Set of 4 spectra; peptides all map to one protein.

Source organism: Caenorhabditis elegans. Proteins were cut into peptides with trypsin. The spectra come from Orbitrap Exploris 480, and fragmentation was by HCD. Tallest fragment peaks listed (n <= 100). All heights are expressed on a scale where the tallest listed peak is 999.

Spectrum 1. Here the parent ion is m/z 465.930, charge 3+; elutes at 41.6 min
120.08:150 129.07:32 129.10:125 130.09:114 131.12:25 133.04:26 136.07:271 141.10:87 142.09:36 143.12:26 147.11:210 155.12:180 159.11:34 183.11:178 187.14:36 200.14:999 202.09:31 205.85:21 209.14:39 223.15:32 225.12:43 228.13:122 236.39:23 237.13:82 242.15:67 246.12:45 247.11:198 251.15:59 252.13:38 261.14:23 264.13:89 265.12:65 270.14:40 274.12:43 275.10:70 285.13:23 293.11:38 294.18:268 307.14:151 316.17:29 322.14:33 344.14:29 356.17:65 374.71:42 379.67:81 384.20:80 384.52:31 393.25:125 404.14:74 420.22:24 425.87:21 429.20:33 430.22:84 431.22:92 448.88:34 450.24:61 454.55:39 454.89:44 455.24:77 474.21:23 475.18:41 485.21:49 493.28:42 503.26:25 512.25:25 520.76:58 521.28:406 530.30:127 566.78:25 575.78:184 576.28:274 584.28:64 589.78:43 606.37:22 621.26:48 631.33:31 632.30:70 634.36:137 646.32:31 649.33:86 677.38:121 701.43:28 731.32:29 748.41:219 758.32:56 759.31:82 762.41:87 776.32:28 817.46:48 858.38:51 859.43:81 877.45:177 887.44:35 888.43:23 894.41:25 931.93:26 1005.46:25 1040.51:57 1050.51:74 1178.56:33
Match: HLAQALLQTIC[Carbamidomethyl]K
P(correct): 99%
Peaks accounted for:
129.10: y1-H2O
130.09: y1-NH3
133.04: imm. C(cam)
147.11: y1
223.15: a2
251.15: b2
252.13: y4-H2O^2
261.14: b5^2
307.14: y2
316.17: y5-H2O^2
420.22: y3
450.24: b4
493.28: a5
503.26: y4-H2O
521.28: b5
606.37: a6
632.30: y5-NH3
634.36: b6
649.33: y5
762.41: y6

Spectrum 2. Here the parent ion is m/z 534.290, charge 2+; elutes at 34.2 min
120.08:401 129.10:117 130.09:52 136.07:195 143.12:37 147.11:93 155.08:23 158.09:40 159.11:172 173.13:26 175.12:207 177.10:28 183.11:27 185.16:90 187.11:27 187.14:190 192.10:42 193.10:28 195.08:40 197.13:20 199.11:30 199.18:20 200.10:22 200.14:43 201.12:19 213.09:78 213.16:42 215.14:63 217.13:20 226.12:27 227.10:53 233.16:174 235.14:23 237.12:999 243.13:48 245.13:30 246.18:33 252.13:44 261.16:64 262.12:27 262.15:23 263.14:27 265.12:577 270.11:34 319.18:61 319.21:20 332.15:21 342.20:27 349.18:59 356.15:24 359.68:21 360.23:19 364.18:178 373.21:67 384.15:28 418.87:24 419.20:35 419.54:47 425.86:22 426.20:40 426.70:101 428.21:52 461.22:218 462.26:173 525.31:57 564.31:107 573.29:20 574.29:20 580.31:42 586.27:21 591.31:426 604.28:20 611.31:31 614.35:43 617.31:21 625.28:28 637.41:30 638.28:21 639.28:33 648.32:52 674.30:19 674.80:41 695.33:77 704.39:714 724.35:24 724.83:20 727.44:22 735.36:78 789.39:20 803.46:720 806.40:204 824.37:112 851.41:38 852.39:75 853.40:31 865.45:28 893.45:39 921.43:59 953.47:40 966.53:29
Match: TYVIEISSR
P(correct): 99%
Peaks accounted for:
136.07: imm. Y
158.09: y1-NH3
173.13: internal IS-CO
175.12: y1
183.11: internal IS-H2O
185.16: internal VI-CO
201.12: internal IS
213.16: internal VI
215.14: internal IE-CO
235.14: internal YV-CO
237.12: a2
243.13: internal IE
245.13: y2-NH3
263.14: internal YV
265.12: b2
332.15: y3-NH3
342.20: internal VIE
349.18: y3
364.18: b3
462.26: y4
573.29: y5-H2O
591.31: y5
704.39: y6
803.46: y7
893.45: b8
966.53: y8

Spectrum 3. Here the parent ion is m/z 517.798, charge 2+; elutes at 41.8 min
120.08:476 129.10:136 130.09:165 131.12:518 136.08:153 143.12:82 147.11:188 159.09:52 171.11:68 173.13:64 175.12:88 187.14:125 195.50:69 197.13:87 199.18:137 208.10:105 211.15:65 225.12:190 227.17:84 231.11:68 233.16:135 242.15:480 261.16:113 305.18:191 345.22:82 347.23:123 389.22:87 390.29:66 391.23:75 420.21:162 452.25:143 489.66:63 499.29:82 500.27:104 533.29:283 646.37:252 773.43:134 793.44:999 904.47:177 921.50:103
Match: LQFIIDSAK
P(correct): 99%
Peaks accounted for:
120.08: imm. F
129.10: y1-H2O
130.09: y1-NH3
147.11: y1
199.18: internal II-CO
225.12: b2-NH3
227.17: internal II
233.16: internal FI-CO
242.15: b2
261.16: internal FI
305.18: y3
389.22: b3
420.21: y4
452.25: y8-H2O^2
533.29: y5
646.37: y6
793.44: y7
904.47: y8-NH3
921.50: y8

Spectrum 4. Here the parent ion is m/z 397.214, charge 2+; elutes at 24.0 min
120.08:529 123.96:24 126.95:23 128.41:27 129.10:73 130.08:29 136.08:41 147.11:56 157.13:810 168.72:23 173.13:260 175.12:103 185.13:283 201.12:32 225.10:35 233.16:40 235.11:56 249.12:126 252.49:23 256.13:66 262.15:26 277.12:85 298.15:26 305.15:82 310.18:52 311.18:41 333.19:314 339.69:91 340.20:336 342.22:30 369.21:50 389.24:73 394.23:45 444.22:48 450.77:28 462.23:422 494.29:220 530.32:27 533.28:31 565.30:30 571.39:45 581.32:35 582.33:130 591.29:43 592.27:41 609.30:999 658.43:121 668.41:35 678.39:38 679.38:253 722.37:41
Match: ALFEASR
P(correct): 99%
Peaks accounted for:
120.08: imm. F
157.13: a2
175.12: y1
185.13: b2
249.12: internal FE-CO
262.15: y2
277.12: internal FE
305.15: y5^2
333.19: y3
444.22: y4-H2O
462.23: y4
591.29: y5-H2O
592.27: y5-NH3
609.30: y5
722.37: y6

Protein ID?
Integrator complex subunit 5 (ints-5, Q9U267).

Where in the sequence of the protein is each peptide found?
ALFEASR (202-208), TYVIEISSR (242-250), LQFIIDSAK (462-470), HLAQALLQTICK (847-858).

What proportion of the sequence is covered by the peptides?
Of the 1057 residues in the protein, the peptides cover 37, or 4%.